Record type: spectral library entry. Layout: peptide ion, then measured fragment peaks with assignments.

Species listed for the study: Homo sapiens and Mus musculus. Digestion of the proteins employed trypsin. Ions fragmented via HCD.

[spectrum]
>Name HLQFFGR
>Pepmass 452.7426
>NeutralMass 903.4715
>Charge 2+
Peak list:
> 110.072 999 [H immonium]
> 112.087 28 [R-NH3 immonium]
> 120.081 146 [F immonium]
> 129.103 87
> 130.086 34
> 136.076 72
> 138.066 82
> 143.118 24
> 147.113 68
> 158.093 64 [y1-NH3]
> 159.092 52
> 170.060 25
> 175.119 141 [y1]
> 177.102 28
> 178.134 85
> 206.129 38
> 215.114 35 [y2-NH3]
> 216.114 49
> 223.155 520 [a2]
> 232.140 29 [y2]
> 242.151 49 [int(LQ)]
> 248.161 44
> 251.150 364 [b2]
> 274.188 35
> 276.134 24 [int(QF)]
> 361.198 95 [b3-H2O]
> 361.244 25
> 362.185 51 [b3-NH3]
> 379.211 45 [b3]
> 430.171 38
> 500.283 67
> 518.290 29
> 526.278 159 [b4]
> 558.267 26
> 636.325 72
> 637.312 132 [y5-NH3]
> 654.335 490 [y5]
> 676.371 26
> 767.419 413 [y6]
> 790.407 56
Estimated confidence: 0.99

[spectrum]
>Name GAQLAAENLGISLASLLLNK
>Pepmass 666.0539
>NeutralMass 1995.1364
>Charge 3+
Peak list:
> 101.072 882 [a2]
> 102.055 175 [E immonium]
> 110.072 375
> 120.081 999
> 129.066 330 [b2]
> 129.103 900 [y1-H2O]
> 130.065 259
> 130.086 215 [y1-NH3]
> 133.086 229
> 136.076 721
> 143.118 288
> 147.048 213
> 147.113 378 [y1]
> 159.092 216
> 173.129 498 [int(IS-CO)]
> 175.119 180
> 184.073 220
> 185.165 173
> 197.129 181
> 199.181 461 [int(LL-CO)]
> 201.124 412 [int(IS)]
> 214.118 175
> 227.176 330 [int(LL)]
> 254.150 172
> 257.124 706 [b3]
> 261.156 504 [y2]
> 272.157 188
> 359.028 218
> 370.209 186 [b4]
> 374.241 414 [y3]
> 441.249 210 [b5]
> 487.326 263 [y4]
> 687.443 558 [y6]
> 758.478 649 [y7]
> 776.271 242
> 868.583 205
> 871.570 201 [y8]
> 875.329 175
> 958.597 539 [y9]
> 1128.701 273 [y11]
Estimated confidence: 0.99

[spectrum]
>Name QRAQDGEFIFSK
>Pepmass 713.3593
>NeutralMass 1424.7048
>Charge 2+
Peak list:
> 110.072 553
> 120.081 631 [F immonium]
> 129.102 893 [y1-H2O]
> 130.086 684 [y1-NH3]
> 147.113 999 [y1]
> 157.133 369
> 216.134 122 [y2-H2O]
> 223.155 106
> 226.118 116
> 234.145 476 [y2]
> 251.150 166
> 260.197 282
> 304.176 127
> 322.187 426
> 361.243 116
> 381.213 300 [y3]
> 567.839 160
> 599.289 222 [b5]
> 619.356 130
> 659.899 324
> 699.439 149
> 785.352 258 [b7]
> 844.466 100
> 845.469 172
> 848.484 83
> 849.489 116
> 904.425 93 [a8]
> 930.558 89
> 932.421 377 [b8]
> 958.550 122
> 997.615 79
> 1017.507 196 [a9]
> 1041.592 179
> 1045.505 232 [b9]
> 1059.600 186
> 1134.669 112
> 1144.689 117
> 1164.574 80 [a10]
> 1172.686 122
> 1192.568 90 [b10]
Estimated confidence: 0.99

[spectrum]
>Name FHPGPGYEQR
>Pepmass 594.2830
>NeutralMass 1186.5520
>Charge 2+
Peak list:
> 100.376 24
> 100.383 42
> 100.494 16
> 110.072 181 [H immonium]
> 120.081 33 [F immonium]
> 127.087 16 [int(PG-CO)]
> 129.102 25
> 136.076 13 [Y immonium]
> 147.113 13
> 155.082 38 [int(PG)]
> 166.061 224
> 175.119 40 [y1]
> 212.118 127
> 224.118 20
> 235.119 31 [int(HP)]
> 240.115 13
> 241.144 13
> 257.139 252 [a2]
> 263.114 20
> 268.108 313
> 285.134 754 [b2]
> 303.177 97 [y2]
> 309.155 13 [int(PGPG)]
> 375.182 77 [y6^2+]
> 403.693 13 [y7^2+]
> 432.220 13 [y3]
> 444.224 19
> 452.219 85 [y8^2+]
> 472.218 17 [int(PGPGY)]
> 511.743 39 [y9-H2O^2+]
> 601.261 18 [int(PGPGYE)]
> 652.305 30 [y5]
> 747.336 18
> 749.357 83 [y6]
> 789.352 13 [y7-NH3]
> 806.378 120 [y7]
> 843.399 22
> 885.421 19 [y8-H2O]
> 886.405 60 [y8-NH3]
> 903.431 999 [y8]
Estimated confidence: 0.99